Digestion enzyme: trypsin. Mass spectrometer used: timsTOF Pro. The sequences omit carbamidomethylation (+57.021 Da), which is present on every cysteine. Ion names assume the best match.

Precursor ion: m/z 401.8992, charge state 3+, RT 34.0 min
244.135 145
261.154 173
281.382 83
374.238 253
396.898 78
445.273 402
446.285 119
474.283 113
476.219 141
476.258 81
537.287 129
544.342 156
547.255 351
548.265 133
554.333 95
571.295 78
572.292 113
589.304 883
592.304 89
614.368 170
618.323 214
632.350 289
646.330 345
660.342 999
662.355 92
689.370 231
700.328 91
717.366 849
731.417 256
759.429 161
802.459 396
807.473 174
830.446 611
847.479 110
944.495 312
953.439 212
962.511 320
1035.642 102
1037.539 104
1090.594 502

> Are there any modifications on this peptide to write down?
No modifications to list.

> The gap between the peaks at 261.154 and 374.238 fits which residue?
The gap amounts to 113.084; the matching residue is leucine or isoleucine (L/I) at residue mass 113.084.

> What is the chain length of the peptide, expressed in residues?
Number of residues: 11.

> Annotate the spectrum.
y2 +NK 261.154
y3 +I 374.238
y4 +A 445.273
y5 +V 544.342
y10 1090.594
b4 474.283
b5 +D 589.304
b6 +A 660.342
b8 +VA 830.446
y10-NH3^2 537.287
b5-H2O 571.295
a4 446.285
a6 632.350
internal GRFD 476.219

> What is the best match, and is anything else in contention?
IGRFDAVAINK
Probability correct: 99%